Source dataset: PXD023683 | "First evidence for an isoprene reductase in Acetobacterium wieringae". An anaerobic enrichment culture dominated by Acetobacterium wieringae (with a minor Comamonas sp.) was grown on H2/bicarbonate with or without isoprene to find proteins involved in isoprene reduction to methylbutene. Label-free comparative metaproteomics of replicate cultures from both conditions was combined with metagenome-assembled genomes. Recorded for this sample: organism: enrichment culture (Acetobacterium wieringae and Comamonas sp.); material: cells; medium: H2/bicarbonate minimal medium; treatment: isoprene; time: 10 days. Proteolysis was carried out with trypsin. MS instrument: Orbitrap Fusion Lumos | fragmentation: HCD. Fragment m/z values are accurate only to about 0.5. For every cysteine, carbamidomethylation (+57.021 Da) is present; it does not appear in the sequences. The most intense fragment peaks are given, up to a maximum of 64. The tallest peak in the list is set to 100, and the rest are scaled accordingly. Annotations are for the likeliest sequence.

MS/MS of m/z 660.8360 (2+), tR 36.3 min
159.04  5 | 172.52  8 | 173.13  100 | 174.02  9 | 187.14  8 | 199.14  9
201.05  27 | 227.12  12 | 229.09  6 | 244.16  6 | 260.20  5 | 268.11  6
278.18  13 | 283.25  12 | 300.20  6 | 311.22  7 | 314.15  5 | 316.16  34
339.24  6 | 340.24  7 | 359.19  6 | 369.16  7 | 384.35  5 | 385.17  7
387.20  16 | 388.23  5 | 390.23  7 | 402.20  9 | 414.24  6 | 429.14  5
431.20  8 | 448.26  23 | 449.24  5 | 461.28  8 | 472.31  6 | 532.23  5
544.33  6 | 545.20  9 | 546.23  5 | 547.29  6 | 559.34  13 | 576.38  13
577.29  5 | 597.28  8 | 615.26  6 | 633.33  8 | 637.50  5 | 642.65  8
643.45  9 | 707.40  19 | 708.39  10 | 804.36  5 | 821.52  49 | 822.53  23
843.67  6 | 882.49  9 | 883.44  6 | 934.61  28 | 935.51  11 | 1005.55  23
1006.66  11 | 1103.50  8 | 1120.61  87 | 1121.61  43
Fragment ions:
y2 +MK 278.18
y4 +GL 448.26
y5 +Q 576.38
y6 +M 707.40
y7 +N 821.52
y8 +L 934.61
y9 +A 1005.55
y10 +D 1120.61
b2 +SI 201.05
b3 +D 316.16
b4 +A 387.20
y2-H2O 260.20
y4-NH3 431.20
y5-NH3 559.34
y7-NH3 804.36
y10-NH3 1103.50
b4-H2O 369.16
b6-NH3 597.28
a2 173.13
a4 359.19
a5 472.31
b4 13C 388.23
y4 13C 449.24
y5 13C 577.29
y6 13C 708.39
y7 13C 822.53
y8 13C 935.51
y9 13C 1006.66
y10 13C 1121.61
Best candidate: SIDALNMQGLMK 99%
PTMs: none | Chemical formula: C55H97N15O18S2 | Calculated monoisotopic mass: 1319.6577 Da | Matched intensity: 71% | Measured neutral mass: 1319.657 Da